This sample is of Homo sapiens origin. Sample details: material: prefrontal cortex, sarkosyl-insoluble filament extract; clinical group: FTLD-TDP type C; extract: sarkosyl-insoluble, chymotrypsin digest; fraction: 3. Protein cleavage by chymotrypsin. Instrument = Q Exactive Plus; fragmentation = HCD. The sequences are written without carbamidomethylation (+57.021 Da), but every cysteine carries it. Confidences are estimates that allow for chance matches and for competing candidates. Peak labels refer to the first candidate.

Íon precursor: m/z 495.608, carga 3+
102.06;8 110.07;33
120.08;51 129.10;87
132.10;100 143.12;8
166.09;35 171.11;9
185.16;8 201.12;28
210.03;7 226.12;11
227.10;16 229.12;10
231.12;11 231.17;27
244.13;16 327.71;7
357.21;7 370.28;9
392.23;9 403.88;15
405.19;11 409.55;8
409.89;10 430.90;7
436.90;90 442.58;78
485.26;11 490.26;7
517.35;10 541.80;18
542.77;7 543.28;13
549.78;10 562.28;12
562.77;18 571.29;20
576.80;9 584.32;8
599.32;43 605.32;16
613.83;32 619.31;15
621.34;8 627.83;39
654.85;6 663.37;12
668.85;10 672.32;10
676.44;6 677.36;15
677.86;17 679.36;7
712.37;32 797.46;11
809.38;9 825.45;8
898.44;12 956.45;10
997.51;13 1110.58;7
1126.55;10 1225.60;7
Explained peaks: 102.06: immonium E | 110.07: immonium H | 120.08: immonium F | 132.10: y1 | 226.12: b2-H2O | 227.10: b2-NH3 | 231.17: y2 | 244.13: b2 | 357.21: b3 | 405.19: b7²⁺ | 542.77: b9²⁺ | 543.28: b5 | 562.28: b10-H2O²⁺ | 562.77: b10-NH3²⁺ | 571.29: b10²⁺ | 619.31: b11-NH3²⁺ | 621.34: y11²⁺ | 627.83: b11²⁺ | 668.85: b12-NH3²⁺ | 672.32: b6 | 676.44: y6 | 677.36: b12²⁺ | 809.38: b7 | 956.45: b8 | 1110.58: y10-H2O
Best match: KDLGEEHFKGLVL 0.99
Mods: none
Formula: C68H109N17O20
Calculated monoisotopic mass: 1483.8035 Da
Source protein: Albumin (ALB, P02769)
Residues: 36-48
Species: Bos taurus
Neutral mass: 1483.802 Da